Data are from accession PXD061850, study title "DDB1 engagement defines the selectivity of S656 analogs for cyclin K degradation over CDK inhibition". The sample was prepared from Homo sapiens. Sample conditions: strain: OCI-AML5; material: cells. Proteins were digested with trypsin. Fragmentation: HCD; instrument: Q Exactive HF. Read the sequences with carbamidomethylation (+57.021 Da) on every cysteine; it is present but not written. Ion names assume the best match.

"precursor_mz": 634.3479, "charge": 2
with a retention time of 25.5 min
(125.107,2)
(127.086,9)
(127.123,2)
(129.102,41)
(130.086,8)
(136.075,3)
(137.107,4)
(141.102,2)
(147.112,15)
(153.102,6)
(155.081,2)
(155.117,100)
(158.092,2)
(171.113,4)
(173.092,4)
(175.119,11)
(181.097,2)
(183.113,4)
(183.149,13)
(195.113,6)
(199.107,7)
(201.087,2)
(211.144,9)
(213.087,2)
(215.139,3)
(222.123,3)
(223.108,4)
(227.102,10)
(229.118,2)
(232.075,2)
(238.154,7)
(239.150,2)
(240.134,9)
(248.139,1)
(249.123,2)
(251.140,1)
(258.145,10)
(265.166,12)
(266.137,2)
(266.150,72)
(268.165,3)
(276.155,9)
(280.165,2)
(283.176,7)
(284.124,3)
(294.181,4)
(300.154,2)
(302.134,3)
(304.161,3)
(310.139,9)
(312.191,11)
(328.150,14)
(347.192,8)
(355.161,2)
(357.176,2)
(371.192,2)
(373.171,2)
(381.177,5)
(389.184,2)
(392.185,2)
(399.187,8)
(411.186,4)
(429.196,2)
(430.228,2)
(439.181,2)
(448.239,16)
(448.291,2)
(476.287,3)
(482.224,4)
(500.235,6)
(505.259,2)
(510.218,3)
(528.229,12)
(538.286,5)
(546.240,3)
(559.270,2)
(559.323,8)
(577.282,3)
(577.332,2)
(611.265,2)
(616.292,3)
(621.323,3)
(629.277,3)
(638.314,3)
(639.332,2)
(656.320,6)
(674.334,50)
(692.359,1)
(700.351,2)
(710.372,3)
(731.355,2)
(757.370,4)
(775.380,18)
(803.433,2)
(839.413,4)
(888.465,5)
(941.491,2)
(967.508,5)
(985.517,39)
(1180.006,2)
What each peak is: 147.11 = y_1 +K; 276.16 = y_2 +E; 347.19 = y_3 +A; 448.24 = y_4 +T; 577.28 = y_5 +E; 674.33 = y_6 +P; 775.38 = y_7 +T; 888.47 = y_8 +I; 985.52 = y_9 +P; 155.08 = b_1 +(+26)-Q; 283.18 = b_2 +K; 129.10 = y_1-H2O; 130.09 = y_1-NH3; 258.15 = y_2-H2O; 430.23 = y_4-H2O; 559.27 = y_5-H2O; 656.32 = y_6-H2O; 757.37 = y_7-H2O; 967.51 = y_9-H2O; 265.17 = b_2-H2O; 266.15 = b_2-NH3; 476.29 = b_4-NH3; 577.33 = b_5-NH3; 803.43 = b_7-NH3; 127.09 = a_1; 171.11 = TP-CO internal; 173.09 = TA internal; 181.10 = TP-H2O internal; 183.15 = PI-CO internal; 199.11 = TP internal; 201.09 = AE internal; 211.14 = PI internal; 215.14 = IT internal; 227.10 = PE internal; 284.12 = ETA-H2O internal; 294.18 = PIT-H2O internal; 302.13 = ETA internal; 310.14 = TPE-H2O internal; 312.19 = PIT internal; 328.15 = TPE internal; 399.19 = PETA internal; 429.20 = TPET internal; 528.23 = PETAE internal; 538.29 = PITPE internal; 639.33 = PITPET internal
Top candidate: (+26)-QKPITPETAEK
Conf.: 0.75